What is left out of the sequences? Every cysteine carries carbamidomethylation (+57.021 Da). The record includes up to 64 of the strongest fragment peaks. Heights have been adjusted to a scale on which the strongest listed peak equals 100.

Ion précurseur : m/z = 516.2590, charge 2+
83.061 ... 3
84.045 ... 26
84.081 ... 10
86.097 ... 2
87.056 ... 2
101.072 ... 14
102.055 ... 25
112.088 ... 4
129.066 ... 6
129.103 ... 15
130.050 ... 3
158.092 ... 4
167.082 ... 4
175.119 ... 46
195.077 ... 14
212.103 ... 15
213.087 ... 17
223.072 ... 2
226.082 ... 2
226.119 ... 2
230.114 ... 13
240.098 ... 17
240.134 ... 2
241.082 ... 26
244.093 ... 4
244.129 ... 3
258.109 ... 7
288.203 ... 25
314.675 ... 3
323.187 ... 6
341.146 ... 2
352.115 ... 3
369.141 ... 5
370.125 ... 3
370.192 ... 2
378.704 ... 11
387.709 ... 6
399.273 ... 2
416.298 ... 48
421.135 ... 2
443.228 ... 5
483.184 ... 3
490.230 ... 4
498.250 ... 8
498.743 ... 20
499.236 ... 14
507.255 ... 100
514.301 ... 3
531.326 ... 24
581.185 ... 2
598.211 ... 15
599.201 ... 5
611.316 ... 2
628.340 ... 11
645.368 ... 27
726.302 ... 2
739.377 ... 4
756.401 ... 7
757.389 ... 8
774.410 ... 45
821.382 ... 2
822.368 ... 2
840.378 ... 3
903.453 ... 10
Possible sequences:
#1 QEENDKLR (99%)
Molecular formula: C41H70N14O17
Theoretical neutral mass: 1030.5043 Da
Mass error: -0.9 ppm
Intensity explained: 79%
Backbone bonds with an ion: 7 of 7
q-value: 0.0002
Measured neutral mass: 1030.503 Da
Identified fragments:
84.045  immonium E-18
84.081  immonium K-17
86.097  immonium L/I
87.056  immonium N
101.072  a1
102.055  immonium E
112.088  immonium R-17
158.092  y1-17
175.119  y1
226.082  internal-EN-18
230.114  a2
240.098  b2-18
241.082  b2-17
244.093  internal-EN
244.129  internal-DK
258.109  b2
288.203  y2
314.675  y5-17^2+
323.187  y5^2+
369.141  b3-18
370.125  b3-17
378.704  y6-18^2+
387.709  y6^2+
399.273  y3-17
416.298  y3
443.228  y7-18^2+
483.184  b4-18
507.255  precursor-18^2+
514.301  y4-17
531.326  y4
598.211  b5-18
628.340  y5-17
645.368  y5
726.302  b6-18
756.401  y6-18
757.389  y6-17
774.410  y6
840.378  b7-17
903.453  y7

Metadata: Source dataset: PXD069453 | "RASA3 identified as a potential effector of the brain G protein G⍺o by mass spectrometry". The biological source of the sample is Mus musculus. Whole brain lysate pretreated with GDP or GTPγS; anti-Gαo or control IgG crosslinked-bead IP; short SDS-PAGE gel plug, in-gel trypsin digestion; nanoACQUITY UPLC C18, Q Exactive Plus DDA HCD. Conditions of this sample: material: whole brain lysate immunoprecipitate; treatment: control IgG IP; extract: gel plug in-gel tryptic digest. Protein digestion was performed with trypsin. Acquisition was done on Q Exactive Plus.